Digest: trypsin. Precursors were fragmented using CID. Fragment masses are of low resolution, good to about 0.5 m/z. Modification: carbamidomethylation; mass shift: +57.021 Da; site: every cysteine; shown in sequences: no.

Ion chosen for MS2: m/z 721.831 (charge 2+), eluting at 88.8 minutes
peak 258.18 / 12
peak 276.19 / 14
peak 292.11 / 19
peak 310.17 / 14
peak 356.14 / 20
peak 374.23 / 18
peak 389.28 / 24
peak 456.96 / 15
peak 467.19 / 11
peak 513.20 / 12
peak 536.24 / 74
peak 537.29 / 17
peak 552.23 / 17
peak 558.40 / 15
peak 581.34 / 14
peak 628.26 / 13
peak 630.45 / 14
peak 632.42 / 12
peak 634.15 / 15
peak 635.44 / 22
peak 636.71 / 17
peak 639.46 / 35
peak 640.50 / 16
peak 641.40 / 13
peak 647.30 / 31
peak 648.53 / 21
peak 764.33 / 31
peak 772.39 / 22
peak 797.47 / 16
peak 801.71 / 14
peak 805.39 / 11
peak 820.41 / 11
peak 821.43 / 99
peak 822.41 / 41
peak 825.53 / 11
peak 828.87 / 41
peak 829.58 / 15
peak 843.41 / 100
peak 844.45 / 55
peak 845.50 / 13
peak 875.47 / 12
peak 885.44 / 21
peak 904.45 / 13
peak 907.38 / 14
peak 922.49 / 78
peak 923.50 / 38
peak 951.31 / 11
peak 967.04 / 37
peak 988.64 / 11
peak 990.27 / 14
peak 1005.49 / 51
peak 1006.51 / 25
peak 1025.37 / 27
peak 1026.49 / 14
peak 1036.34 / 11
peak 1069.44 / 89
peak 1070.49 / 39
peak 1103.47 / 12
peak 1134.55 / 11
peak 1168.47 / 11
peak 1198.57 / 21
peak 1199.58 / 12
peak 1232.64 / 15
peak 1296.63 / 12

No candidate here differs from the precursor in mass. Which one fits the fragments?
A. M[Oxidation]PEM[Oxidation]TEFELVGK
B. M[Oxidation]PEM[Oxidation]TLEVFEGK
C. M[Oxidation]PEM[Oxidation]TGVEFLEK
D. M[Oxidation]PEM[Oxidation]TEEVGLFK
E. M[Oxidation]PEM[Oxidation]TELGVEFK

Candidate C.

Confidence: 99%
Identified fragments:
y2-H2O: 258.18
y2: 276.19
b3-H2O: 356.14
y3: 389.28
y4: 536.24
y4+i: 537.29
y5-H2O: 647.30
y6: 764.33
y7: 821.43
y7+i: 822.41
y8-H2O: 904.45
b8: 907.38
y8: 922.49
y8+i: 923.50
b9-H2O: 1036.34
y9: 1069.44
y9+i: 1070.49
y10: 1198.57
y10+i: 1199.58
b11: 1296.63